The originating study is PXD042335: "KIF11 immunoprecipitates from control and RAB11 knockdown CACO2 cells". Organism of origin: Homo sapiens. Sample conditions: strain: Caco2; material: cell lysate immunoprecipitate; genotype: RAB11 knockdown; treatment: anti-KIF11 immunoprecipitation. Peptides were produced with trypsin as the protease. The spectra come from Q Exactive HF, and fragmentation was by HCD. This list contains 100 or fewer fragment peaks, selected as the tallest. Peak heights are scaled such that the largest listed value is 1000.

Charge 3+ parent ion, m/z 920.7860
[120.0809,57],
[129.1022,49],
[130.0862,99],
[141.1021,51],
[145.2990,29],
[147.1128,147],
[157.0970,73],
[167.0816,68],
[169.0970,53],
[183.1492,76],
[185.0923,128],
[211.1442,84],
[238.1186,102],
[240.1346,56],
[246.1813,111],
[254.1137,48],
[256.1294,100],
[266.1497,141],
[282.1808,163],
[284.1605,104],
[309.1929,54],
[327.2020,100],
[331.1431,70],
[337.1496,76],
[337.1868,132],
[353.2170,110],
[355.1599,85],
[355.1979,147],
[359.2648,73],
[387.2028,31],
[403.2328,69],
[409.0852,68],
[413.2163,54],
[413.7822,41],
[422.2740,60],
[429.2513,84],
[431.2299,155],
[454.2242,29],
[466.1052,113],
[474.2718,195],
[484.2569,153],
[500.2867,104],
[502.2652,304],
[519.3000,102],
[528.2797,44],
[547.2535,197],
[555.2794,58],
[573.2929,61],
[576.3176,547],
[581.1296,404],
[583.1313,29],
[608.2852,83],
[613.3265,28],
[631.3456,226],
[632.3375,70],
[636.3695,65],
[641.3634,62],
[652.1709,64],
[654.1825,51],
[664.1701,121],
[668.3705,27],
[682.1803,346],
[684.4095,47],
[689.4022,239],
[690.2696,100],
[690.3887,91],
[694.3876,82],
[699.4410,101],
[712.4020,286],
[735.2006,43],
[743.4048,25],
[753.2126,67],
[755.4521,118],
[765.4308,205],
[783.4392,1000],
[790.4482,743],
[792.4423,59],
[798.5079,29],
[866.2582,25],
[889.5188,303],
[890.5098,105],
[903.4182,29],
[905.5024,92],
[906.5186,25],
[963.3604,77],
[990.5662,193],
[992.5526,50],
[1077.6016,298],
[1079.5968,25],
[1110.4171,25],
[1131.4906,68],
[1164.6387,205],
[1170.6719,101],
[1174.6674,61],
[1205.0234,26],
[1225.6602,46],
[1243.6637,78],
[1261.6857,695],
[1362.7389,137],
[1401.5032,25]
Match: no confident match